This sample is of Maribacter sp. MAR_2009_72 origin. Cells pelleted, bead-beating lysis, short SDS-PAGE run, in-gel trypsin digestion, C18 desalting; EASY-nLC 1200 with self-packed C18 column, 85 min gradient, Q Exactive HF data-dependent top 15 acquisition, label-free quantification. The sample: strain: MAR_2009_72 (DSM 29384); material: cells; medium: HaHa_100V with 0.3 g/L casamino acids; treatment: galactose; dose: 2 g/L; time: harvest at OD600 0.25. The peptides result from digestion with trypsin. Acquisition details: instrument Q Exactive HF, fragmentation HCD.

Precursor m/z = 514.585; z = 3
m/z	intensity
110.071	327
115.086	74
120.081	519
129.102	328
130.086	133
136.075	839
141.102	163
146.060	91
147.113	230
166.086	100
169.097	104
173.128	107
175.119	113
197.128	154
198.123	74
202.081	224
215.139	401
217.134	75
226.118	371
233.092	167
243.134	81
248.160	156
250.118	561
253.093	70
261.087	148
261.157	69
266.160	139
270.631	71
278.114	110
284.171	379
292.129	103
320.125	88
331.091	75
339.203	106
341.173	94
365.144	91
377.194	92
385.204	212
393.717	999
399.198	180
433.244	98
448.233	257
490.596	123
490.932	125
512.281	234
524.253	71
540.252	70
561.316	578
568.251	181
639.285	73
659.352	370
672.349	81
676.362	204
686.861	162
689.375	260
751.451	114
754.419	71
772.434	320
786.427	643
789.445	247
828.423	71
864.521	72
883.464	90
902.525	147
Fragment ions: y_1 at 147.113, y_2 at 284.171, y_3 at 399.198, y_4 at 512.281, y_5 at 659.352, y_6 at 772.434, b_2 at 278.114, b_3 at 365.144, y_1-H2O at 129.102, y_1-NH3 at 130.086, y_2-H2O at 266.160, y_6-H2O at 754.419, y_7-NH3 at 883.464, b_2-NH3 at 261.087, a_2 at 250.118, H immonium at 110.071, F immonium at 120.081, Y immonium at 136.075
Candidate: NYSNYQLFLDHK
Conf.: firm
Modifications: none
Formula: C71H100N18O21
Share of listed intensity explained: 39%
Cleavages seen: 8 of 11
Neutral mass: 1540.733 Da
Likely also present: APFDAHILTQNVSK, charge 3, m/z 514.28; its peaks: b_2 at 169.097, b_6 at 639.285, y_6 at 676.362, y_7 at 789.445, y_8 at 902.525